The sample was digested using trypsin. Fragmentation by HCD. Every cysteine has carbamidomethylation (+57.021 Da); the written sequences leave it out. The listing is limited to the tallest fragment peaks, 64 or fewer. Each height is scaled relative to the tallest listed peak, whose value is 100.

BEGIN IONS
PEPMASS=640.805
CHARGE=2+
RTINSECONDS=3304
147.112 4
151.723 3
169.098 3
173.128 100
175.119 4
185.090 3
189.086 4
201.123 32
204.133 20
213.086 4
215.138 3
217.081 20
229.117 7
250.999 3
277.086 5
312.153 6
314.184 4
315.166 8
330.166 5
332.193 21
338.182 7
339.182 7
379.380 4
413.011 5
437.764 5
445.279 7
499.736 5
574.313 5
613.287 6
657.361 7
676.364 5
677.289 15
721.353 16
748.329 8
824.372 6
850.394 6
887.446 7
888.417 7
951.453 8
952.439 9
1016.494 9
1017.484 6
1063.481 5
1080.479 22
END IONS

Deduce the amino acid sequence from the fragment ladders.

For the precursor at m/z 640.805 in charge state 2+, the neutral mass is 1279.595 Da.

y series, read from the C-terminus, starting from water plus a proton (19.018):
y1 147.112: +128.094 = K
y2 204.133: +57.021 = G
y3 332.193: +128.060 = Q
y4 445.279: +113.086 = L/I
y5 574.313: +129.034 = E
y6 721.353: +147.040 = M(+15.99)
y7 850.394: +129.041 = E
y8 951.453: +101.059 = T
y9 1080.479: +129.026 = E
The whole peptide (MH+) lies 200.12 above the last y ion, matching a gap consistent with L/I + S, or T + V

From the N-terminus, the b series, with one proton (1.007) as its origin:
b2 201.123: +200.116 = a gap consistent with L/I + S, or T + V
b3 330.166: +129.043 = E

So far the sequence reads {200.116}ETEM[Oxidation]ELQGK, with masses in place of the unread parts. Read L as L or I.

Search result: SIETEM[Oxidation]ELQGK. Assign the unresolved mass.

SI accounts for the 200.116 gap (calc. 200.116).
Peptide mass: 1279.597 Da (calculated).

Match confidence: 99%
Peak assignments:
147.11: y1+
173.13: a2+
201.12: b2+
204.13: y2+
277.09: int. EM[Oxidation]
312.15: b3-H2O+
314.18: y3-H2O+
315.17: y3-NH3+
330.17: b3+
332.19: y3+
445.28: y4+
574.31: y5+
721.35: y6+
850.39: y7+
887.45: y8-CH4SO+
951.45: y8+
1080.48: y9+